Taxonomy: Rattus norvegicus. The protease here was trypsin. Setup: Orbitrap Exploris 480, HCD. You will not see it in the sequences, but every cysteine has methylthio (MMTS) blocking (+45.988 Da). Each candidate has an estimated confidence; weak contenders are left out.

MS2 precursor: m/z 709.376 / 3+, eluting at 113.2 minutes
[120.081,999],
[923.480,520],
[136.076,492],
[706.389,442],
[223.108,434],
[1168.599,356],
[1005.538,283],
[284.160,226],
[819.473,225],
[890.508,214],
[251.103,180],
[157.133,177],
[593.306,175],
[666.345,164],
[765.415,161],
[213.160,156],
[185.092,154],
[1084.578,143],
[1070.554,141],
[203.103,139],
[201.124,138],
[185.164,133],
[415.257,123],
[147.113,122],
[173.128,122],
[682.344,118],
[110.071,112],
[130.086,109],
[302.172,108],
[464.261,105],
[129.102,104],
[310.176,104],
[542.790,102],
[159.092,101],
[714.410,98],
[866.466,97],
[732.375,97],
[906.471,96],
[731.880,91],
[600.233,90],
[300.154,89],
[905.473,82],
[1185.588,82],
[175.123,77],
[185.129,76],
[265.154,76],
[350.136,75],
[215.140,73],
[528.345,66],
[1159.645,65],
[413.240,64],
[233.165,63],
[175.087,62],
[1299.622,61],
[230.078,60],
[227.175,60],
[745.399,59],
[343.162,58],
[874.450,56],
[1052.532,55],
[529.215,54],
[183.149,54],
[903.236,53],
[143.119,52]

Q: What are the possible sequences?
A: {"TTVLLADINDFGTVNEIYK": 0.99}

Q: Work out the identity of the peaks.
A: 120.081 is immonium F, 923.480 is y8, 136.076 is immonium Y, 284.160 is b3-H2O, 157.133 is int LA-CO, 666.345 is y5, 765.415 is y6, 213.160 is int VL, 185.092 is b2-H2O, 1070.554 is y9, 203.103 is b2, 201.124 is int TV, 185.164 is int VL-CO, 415.257 is b4, 147.113 is y1, 173.128 is int TV-CO, 130.086 is y1-NH3, 302.172 is b3, 129.102 is y1-H2O, 310.176 is y2, 714.410 is b7, 866.466 is y7, 906.471 is y8-NH3, 300.154 is int LAD, 905.473 is y8-H2O, 1185.588 is y10, 185.129 is int LA, 528.345 is b5, 413.240 is int LLAD, 1299.622 is y11, 230.078 is int ND, 227.175 is int LL, 343.162 is int DIN, 1052.532 is y9-H2O

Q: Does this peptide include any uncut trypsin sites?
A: None were missed.

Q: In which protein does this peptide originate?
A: 2-iminobutanoate/2-iminopropanoate deaminase (Rida, P52759), residues 79 to 97; the same sequence is also encoded elsewhere (other genes: 1).

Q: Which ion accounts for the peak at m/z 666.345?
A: At m/z 666.345 the ion is y5, which denotes the last 5 residues (NEIYK), charge 1+.

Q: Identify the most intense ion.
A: m/z 120.081 = immonium F; the immonium ion of phenylalanine.